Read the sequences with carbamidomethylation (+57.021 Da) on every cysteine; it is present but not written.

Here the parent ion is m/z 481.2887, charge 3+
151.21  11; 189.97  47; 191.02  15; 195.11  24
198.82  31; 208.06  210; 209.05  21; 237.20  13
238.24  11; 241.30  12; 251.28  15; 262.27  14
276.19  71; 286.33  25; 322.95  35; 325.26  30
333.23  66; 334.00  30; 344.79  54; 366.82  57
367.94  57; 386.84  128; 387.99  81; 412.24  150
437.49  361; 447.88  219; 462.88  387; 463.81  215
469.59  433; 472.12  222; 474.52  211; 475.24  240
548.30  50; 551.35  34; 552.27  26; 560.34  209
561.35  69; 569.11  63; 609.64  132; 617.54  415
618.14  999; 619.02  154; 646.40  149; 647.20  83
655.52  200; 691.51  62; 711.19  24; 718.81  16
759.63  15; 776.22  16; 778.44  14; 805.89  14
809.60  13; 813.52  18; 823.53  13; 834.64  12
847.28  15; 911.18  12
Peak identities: 208.06 -> y2 +GK(+4), 548.30 -> y5 +PQD, 325.26 -> b2 +R(+6)R(+6), 551.35 -> b4 +PE, 276.19 -> b4 2+, 333.23 -> b5 2+ +N, 447.88 -> b7 2+ +PK(+4), 560.34 -> b9 2+ +PQ, 618.14 -> b10 2+ +D, 412.24 -> b10 3+, 646.40 -> b11 2+ +G, 437.49 -> y8-H2O 2+, 475.24 -> parent-H2O 3+
Leading candidate: R(+6)R(+6)PENPK(+4)PQDGK(+4)
Conf.: 0.99
Next best: nothing close
Modifications: a heavy SILAC label on R1, a heavy SILAC label on R2, a SILAC label on K7 and a SILAC label on K12
Calculated mass: 1440.8440 Da
Error: +0.2 ppm
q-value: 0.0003
Species: Homo sapiens
Measured neutral mass: 1440.844 Da
Stretches of unproven order: P3-E4, P6-K7, P8-Q9

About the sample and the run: Species sampled: Homo sapiens. Conditions of this sample: strain: Flp-In T-REx 293; material: cells; time: 3 h induction. Cleaved with trypsin. Tandem mass spectra were obtained on LTQ Orbitrap Elite. Fragment tolerance: 0.5 m/z.